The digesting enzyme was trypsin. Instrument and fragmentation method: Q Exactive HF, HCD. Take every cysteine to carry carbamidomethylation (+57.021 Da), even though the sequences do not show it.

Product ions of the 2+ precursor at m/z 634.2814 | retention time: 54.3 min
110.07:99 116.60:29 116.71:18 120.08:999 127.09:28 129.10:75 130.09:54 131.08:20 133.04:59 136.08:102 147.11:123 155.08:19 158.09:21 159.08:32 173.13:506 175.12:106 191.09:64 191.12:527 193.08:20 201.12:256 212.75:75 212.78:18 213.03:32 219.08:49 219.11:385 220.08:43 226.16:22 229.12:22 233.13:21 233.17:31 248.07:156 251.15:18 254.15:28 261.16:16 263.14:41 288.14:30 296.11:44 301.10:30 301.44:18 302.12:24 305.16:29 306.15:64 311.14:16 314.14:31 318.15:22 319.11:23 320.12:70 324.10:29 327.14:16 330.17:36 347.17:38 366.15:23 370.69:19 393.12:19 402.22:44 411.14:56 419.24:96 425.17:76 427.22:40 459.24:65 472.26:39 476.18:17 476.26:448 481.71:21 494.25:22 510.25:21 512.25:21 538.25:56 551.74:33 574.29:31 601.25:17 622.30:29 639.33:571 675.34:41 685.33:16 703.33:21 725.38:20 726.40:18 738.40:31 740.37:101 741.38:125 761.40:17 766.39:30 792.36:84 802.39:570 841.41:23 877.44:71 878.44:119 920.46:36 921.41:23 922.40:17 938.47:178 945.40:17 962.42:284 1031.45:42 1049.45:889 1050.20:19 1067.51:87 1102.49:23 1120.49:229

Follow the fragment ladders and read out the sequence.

The precursor m/z of 634.2814 at charge 2+ translates to a neutral mass of 1266.548 Da.

From the C-terminus, the y series, with water plus one proton (19.018) as its origin:
y1 175.12: +156.10 = R
y3 419.24: +244.12 = possibly F + P, or L/I + M (order not shown)
y4 476.26: +57.02 = G
y5 639.33: +163.07 = Y
y6 802.39: +163.06 = Y
y7 962.42: +160.03 = C(+57.02)
y8 1049.45: +87.03 = S
y9 1120.49: +71.04 = A
From the end of the y ladder to the whole peptide (MH+): 147.07 = F

b ions read from the N-terminal end; the starting point is a proton (1.007):
b2 219.11: +218.10 = possibly A + F (order not shown)
b3 306.15: +87.04 = S

Sequence with mass gaps: FASCYYG[244.12]R.

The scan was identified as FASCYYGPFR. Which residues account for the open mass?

- PF: calculated 244.121, observed 244.12
Whole peptide: calculated 1266.549 Da, measured 1266.548.

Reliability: 0.99
Ions assigned: 120.08 = immonium F; 1049.45 = y8; 639.33 = y5; 802.39 = y6; 191.12 = a2; 476.26 = y4; 219.11 = b2; 962.42 = y7; 1120.49 = y9; 248.07 = int SC; 175.12 = y1; 136.08 = immonium Y; 419.24 = y3; 459.24 = y4-NH3; 306.15 = b3; 133.04 = immonium C(cam); 411.14 = int SCY; 402.22 = y3-NH3; 296.11 = int CY-CO; 220.08 = int SC-CO; 1031.45 = y8-H2O; 551.74 = y9-H2O(2+); 159.08 = int AS; 301.10 = int ASC-H2O; 288.14 = b3-H2O; 324.10 = int CY; 305.16 = y2-NH3; 622.30 = y5-NH3; 127.09 = int GP-CO; 319.11 = int ASC; 1102.49 = y9-H2O; 318.15 = int YGP; 481.71 = y7(2+); 158.09 = y1-NH3; 131.08 = int AS-CO; 393.12 = int SCY-H2O; 155.08 = int GP; 945.40 = y7-NH3; 327.14 = int YY